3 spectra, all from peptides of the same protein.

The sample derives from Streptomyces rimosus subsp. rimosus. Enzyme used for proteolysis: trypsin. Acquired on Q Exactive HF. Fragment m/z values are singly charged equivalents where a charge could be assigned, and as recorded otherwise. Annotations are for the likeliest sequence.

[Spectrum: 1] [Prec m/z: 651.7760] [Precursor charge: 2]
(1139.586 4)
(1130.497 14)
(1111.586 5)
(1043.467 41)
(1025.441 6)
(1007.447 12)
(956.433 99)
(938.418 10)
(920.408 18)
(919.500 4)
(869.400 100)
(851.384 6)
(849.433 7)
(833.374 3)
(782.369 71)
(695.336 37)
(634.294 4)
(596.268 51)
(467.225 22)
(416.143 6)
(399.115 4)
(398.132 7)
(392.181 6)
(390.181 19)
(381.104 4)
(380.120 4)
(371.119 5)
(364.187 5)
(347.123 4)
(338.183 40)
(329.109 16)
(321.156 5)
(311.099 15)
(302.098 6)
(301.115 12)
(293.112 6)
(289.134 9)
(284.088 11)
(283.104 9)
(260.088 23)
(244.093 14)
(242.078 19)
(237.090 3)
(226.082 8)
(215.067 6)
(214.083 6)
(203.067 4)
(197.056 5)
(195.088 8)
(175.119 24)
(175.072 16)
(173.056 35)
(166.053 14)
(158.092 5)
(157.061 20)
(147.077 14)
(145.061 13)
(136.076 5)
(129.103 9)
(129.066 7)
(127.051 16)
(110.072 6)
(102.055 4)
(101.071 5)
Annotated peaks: 102.055 = imm. E; 136.076 = imm. Y; 145.061 = a2; 147.077 = int(SS-CO); 157.061 = int(SS-H2O); 158.092 = y1-NH3; 173.056 = b2; 175.072 = int(SS); 175.119 = y1; 203.067 = int(DS); 242.078 = b3-H2O; 260.088 = b3; 293.112 = int(EY); 321.156 = y2-NH3; 329.109 = b4-H2O; 338.183 = y2; 347.123 = b4; 416.143 = b5-H2O; 467.225 = y3; 596.268 = y4; 695.336 = y5; 782.369 = y6; 851.384 = y7-H2O; 869.400 = y7; 938.418 = y8-H2O; 956.433 = y8; 1043.467 = y9; 1130.497 = y10
Candidates, best first:
1) GDSSSSSVEEYR (99%)

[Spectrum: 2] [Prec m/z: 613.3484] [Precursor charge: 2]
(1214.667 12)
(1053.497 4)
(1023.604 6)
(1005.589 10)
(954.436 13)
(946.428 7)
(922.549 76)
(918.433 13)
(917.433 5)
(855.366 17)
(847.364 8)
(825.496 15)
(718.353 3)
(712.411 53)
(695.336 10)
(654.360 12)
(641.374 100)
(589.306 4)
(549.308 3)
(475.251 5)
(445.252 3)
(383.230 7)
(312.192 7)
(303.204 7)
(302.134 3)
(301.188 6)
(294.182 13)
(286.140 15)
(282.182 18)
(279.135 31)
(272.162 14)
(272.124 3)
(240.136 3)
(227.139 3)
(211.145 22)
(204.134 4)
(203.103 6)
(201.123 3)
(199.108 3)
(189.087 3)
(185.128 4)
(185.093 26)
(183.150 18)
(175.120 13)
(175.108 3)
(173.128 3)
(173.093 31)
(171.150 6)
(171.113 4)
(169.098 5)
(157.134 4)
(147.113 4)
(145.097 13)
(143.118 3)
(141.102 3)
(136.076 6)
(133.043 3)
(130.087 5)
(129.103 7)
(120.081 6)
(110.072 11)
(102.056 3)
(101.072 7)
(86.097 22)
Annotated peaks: 86.097 = imm. L/I; 101.072 = imm. Q; 141.102 = int(AP-CO); 143.118 = int(VA-CO); 157.134 = int(LA-CO); 169.098 = int(AP); 171.113 = int(VA); 175.108 = a2; 175.120 = y1; 183.150 = int(PL-CO); 185.093 = b2-H2O; 185.128 = int(LA); 199.108 = int(TP); 203.103 = b2; 211.145 = int(PL); 282.182 = int(PLA); 286.140 = b3-H2O; 294.182 = int(TPL-H2O); 312.192 = int(TPL); 383.230 = int(TPLA); 445.252 = y4; 641.374 = y6; 712.411 = y7; 825.496 = y8; 922.549 = y9; 1005.589 = y10-H2O; 1023.604 = y10
Candidates, best first:
1) TTTPLAPVAQAR (99%)

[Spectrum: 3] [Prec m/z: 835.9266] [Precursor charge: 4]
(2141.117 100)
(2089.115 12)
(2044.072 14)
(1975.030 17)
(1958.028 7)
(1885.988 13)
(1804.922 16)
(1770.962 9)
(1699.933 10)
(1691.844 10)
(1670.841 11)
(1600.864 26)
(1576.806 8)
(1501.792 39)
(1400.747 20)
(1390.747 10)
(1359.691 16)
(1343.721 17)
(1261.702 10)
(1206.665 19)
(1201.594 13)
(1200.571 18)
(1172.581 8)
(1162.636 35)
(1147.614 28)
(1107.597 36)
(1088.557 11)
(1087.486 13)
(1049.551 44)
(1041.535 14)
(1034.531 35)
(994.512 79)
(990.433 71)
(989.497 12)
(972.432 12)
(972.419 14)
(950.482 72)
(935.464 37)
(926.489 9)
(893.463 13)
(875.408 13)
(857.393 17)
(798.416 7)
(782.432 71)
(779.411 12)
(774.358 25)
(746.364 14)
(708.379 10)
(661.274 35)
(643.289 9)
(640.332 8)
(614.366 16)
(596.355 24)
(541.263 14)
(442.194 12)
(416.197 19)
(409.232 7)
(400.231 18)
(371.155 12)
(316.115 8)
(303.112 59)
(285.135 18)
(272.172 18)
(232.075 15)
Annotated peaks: 285.135 = b2; 371.155 = int(PSAD); 400.231 = y3; 442.194 = int(PSADA); 541.263 = int(PSADAV); 596.355 = y5; 661.274 = b6; 746.364 = a7; 774.358 = b7; 782.432 = y6; 857.393 = b8-H2O; 875.408 = b8; 972.419 = b9-H2O; 990.433 = b9; 994.512 = y8; 1087.486 = b10; 1107.597 = y9; 1172.581 = a11; 1200.571 = b11; 1206.665 = y10; 1343.721 = y11; 1400.747 = y12; 1501.792 = y13; 1600.864 = y14; 1670.841 = precursor^2; 1699.933 = y15; 1770.962 = y16; 1885.988 = y17; 2044.072 = y19; 2141.117 = y20
Candidates, best first:
1) FHGGDFLTDPLPSADAVVTGHVLPDWPVPQR (99%)

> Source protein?
Demethylspheroidene O-methyltransferase (crtF1, A0ABY3YU44).

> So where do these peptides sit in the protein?
TTTPLAPVAQAR (2-13), FHGGDFLTDPLPSADAVVTGHVLPDWPVPQR (228-258), GDSSSSSVEEYR (303-314).

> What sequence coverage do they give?
55 of 344 residues, which is 16%.